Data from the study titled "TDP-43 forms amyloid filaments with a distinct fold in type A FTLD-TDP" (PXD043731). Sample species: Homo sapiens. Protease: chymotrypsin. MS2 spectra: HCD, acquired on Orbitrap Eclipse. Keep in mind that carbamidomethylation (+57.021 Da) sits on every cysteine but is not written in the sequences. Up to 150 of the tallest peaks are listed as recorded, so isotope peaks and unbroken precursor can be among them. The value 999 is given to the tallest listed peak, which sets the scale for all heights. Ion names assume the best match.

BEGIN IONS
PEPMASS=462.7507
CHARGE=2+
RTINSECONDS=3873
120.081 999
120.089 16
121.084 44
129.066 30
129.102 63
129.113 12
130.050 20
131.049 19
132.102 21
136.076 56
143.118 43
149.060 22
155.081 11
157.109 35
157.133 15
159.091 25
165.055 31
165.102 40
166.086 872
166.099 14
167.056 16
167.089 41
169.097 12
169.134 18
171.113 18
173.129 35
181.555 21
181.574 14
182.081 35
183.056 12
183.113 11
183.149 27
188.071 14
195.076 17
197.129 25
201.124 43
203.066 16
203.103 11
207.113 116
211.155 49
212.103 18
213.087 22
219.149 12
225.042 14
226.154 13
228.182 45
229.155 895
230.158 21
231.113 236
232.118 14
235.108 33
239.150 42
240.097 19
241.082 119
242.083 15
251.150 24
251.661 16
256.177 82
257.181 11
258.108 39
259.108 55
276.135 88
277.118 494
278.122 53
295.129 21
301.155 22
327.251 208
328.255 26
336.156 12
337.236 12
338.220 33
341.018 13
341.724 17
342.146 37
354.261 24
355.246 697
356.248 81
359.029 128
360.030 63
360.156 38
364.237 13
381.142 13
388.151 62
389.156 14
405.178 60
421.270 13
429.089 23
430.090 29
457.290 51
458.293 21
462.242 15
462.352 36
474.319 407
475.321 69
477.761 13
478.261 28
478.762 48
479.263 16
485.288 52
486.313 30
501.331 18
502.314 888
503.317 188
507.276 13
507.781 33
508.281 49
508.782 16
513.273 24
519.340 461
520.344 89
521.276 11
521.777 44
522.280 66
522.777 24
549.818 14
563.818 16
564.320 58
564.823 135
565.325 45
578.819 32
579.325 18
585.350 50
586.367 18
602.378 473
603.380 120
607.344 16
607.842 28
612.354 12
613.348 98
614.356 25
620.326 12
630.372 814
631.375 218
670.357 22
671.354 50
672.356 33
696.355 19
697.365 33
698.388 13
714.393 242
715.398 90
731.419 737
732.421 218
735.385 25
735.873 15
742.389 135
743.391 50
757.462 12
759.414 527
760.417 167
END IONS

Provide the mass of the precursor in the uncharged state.
The m/z less the proton mass (1.00728), all multiplied by 2, is 923.487 Da.

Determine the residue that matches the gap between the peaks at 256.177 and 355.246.
It works out to 99.069, which fits valine (V) (residue mass 99.068).

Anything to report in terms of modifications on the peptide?
No, there is none to report.

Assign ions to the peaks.
166.086 is y1, 295.129 is y2, 256.177 is b2, 355.246 is b3, 502.314 is b4, 251.661 is b4(2+), 630.372 is b5, 759.414 is b6, 277.118 is y2-H2O, 405.178 is y3-H2O, 239.150 is b2-NH3, 337.236 is b3-H2O, 338.220 is b3-NH3, 485.288 is b4-NH3, 613.348 is b5-NH3, 742.389 is b6-NH3, 129.113 is a1, 228.182 is a2, 327.251 is a3, 474.319 is a4, 602.378 is a5, 731.419 is a6, 240.097 is int QE-H2O, 258.108 is int QE, 276.135 is int FQ, 120.081 is imm F, 121.084 is imm F isotope, 167.089 is y1 isotope, 257.181 is b2 isotope, 278.122 is y2-H2O isotope, 328.255 is a3 isotope, 356.248 is b3 isotope, 475.321 is a4 isotope, 503.317 is b4 isotope, 603.380 is a5 isotope, 614.356 is b5-NH3 isotope, 631.375 is b5 isotope, 732.421 is a6 isotope, 743.391 is b6-NH3 isotope, 760.417 is b6 isotope

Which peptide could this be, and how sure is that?
RVVFQEF [very high, 99%]

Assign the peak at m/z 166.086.
The peak at m/z 166.086 belongs to y1, i.e. the last residue (F), charge 1+.

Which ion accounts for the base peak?
m/z 120.081: imm F, the immonium ion of phenylalanine.

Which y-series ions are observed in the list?
y1 and y2.